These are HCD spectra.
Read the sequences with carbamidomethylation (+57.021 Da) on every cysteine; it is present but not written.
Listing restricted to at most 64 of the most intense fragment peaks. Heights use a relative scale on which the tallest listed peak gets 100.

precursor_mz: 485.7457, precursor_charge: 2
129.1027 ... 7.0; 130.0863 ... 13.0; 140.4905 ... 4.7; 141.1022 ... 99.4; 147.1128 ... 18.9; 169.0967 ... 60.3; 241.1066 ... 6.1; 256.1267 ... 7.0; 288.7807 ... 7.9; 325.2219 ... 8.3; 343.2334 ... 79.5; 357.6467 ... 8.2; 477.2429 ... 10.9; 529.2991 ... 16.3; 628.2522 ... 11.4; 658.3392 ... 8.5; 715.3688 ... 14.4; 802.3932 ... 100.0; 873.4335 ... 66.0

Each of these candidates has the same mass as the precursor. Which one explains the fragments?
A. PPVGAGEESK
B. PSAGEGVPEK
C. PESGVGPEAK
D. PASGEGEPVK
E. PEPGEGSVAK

Result: D, PASGEGEPVK.

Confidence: almost certain
Peak identities: {"y1 +K": 147.1128, "y3 +PV": 343.2334, "y5 +GE": 529.2991, "y6 +E": 658.3392, "y7 +G": 715.3688, "y8 +S": 802.3932, "y9 +A": 873.4335, "b2 +PA": 169.0967, "b3 +S": 256.1267, "b7": 628.2522, "y1-H2O": 129.1027, "y1-NH3": 130.0863, "y3-H2O": 325.2219, "a2": 141.1022}